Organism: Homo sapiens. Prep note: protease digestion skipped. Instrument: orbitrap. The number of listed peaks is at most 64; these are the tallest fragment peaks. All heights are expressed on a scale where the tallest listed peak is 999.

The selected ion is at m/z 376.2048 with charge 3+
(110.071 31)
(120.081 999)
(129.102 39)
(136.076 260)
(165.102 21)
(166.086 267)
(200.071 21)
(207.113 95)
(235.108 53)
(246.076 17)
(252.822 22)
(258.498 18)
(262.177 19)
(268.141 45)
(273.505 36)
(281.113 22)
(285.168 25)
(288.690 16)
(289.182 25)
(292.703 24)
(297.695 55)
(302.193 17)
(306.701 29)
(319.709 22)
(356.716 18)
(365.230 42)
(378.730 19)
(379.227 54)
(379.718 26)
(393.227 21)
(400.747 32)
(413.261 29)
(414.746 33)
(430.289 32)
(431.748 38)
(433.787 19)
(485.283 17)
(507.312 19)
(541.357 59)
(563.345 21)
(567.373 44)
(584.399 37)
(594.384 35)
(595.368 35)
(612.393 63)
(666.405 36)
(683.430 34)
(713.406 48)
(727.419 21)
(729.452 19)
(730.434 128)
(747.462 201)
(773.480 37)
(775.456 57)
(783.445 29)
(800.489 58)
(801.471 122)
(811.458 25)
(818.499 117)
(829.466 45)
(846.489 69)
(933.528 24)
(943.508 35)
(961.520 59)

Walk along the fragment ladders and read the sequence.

The precursor m/z of 376.2048 at charge 3+ translates to a neutral mass of 1125.593 Da.

b ladder (N-terminus first), start = proton (1.007):
b2 285.168: +284.161 = a gap that may be Q + R (this step gives no order)
b3 413.261: +128.093 = K
b4 541.357: +128.096 = K
b5 612.393: +71.036 = A
b6 775.456: +163.063 = Y
b7 846.489: +71.033 = A
b8 961.520: +115.031 = D
What is left from the last b ion to MH+ less water: 147.07 = F

These singly charged ions give only part of the sequence: <284.161>KKAYADF.

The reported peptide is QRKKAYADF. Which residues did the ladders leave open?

The gap of 284.161 is QR, calculated 284.160.
Calculated mass 1125.593 Da; observed 1125.593 Da.

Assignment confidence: confident
Fragment assignments: Imm-F 120.081; Imm-Y 136.076; y1 166.086; int. AY-CO 207.113; int. AY 235.108; b4-H2O^2 262.177; b2-NH3 268.141; y2 281.113; b2 285.168; b5-H2O^2 297.695; b5^2 306.701; b6-H2O^2 379.227; b6-NH3^2 379.718; b3 413.261; b7-H2O^2 414.746; b4 541.357; a5 584.399; b5-H2O 594.384; b5-NH3 595.368; b5 612.393; a6 747.462; b6 775.456; a7 818.499; b7-NH3 829.466; b7 846.489; a8 933.528; b8-H2O 943.508; b8 961.520